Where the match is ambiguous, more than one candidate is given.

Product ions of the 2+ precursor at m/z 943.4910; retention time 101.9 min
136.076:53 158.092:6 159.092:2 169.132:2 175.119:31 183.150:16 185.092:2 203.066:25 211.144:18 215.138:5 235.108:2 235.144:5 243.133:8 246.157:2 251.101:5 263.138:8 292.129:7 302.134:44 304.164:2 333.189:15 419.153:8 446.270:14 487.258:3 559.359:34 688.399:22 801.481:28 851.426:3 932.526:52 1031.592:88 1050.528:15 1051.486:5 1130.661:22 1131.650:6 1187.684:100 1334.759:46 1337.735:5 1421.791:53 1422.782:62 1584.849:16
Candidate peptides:
1) SDVYSFGVVMLELLTGR: 0.99
Calculated mass: 1884.9655 Da | Precursor mass error: +1.0 ppm | Explained intensity: 90% | Bonds covered: 14 of 16 | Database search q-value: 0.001 | Residues whose order the peaks leave open: S1-D2, T15-G16
Annotated peaks: 136.076 [imm Y], 158.092 [y1-NH3], 175.119 [y1], 203.066 [b2], 215.138 [internal LT], 235.108 [internal SF], 235.144 [internal VY-CO], 243.133 [internal LE], 251.101 [internal YS], 263.138 [internal VY], 292.129 [internal SFG], 302.134 [b3], 304.164 [internal FGV], 333.189 [y3], 446.270 [y4], 487.258 [internal MLEL], 559.359 [y5], 688.399 [y6], 801.481 [y7], 932.526 [y8], 1031.592 [y9], 1130.661 [y10], 1187.684 [y11], 1334.759 [y12], 1421.791 [y13], 1422.782 [y13 iso1], 1584.849 [y14]

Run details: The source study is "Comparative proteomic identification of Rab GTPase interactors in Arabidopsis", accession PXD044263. Taxonomy: Arabidopsis thaliana. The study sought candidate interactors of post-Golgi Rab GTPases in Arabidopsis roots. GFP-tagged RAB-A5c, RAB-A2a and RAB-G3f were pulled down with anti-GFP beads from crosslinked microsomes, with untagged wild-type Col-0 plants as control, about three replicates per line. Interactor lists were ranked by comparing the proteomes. Recorded for this sample: strain: Col-0; material: roots; treatment: naphthyl acetic acid; dose: 5 µM; time: 3 days after treatment (17 days growth); medium: 0.3x Murashige and Skoog, 1% sucrose, liquid; extract: anti-GFP co-immunoprecipitation of crosslinked microsomes. Peptides were generated by digestion with trypsin. Instrument of acquisition: Q Exactive.